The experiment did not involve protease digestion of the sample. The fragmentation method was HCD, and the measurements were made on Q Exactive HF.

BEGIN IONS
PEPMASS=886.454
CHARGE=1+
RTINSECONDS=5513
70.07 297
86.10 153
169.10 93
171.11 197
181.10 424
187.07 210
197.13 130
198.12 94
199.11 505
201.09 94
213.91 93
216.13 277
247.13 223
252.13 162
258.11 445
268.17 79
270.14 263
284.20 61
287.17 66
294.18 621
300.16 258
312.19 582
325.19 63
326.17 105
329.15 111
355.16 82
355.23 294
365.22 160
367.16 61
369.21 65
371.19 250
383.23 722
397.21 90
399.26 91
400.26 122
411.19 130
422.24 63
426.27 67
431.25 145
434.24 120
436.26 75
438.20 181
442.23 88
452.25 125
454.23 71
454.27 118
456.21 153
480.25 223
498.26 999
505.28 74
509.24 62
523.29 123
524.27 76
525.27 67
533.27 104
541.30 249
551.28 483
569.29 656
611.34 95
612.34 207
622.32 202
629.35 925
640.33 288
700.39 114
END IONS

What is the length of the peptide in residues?
Residue count: 9.

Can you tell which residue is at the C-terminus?
Leucine or isoleucine, written L/I.

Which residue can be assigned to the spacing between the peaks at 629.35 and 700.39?
Subtraction gives 71.04, which matches the residue mass of alanine (A) (71.04).

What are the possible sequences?
GEAPTLADL
Confidence: 0.99

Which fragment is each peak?
247.13,y2+
431.25,y4+
629.35,y6+
700.39,y7+
187.07,b2+
258.11,b3+
355.16,b4+
456.21,b5+
569.29,b6+
640.33,b7+
300.16,y3-H2O+
611.34,y6-H2O+
438.20,b5-H2O+
551.28,b6-H2O+
622.32,b7-H2O+
541.30,a6+
612.34,a7+
252.13,internal APT-H2O
270.14,internal APT
294.18,internal PTL-H2O
312.19,internal PTL
383.23,internal APTL
498.26,internal PTLAD
70.07,Imm-P
86.10,Imm-L/I

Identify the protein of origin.
Valine--tRNA ligase (VARS1, P26640), residues 154 to 162.

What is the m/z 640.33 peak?
You are looking at b7+ at m/z 640.33, which corresponds to the first 7 residues (GEAPTLA), charge 1+.

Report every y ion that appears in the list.
y2, y4, y6 and y7.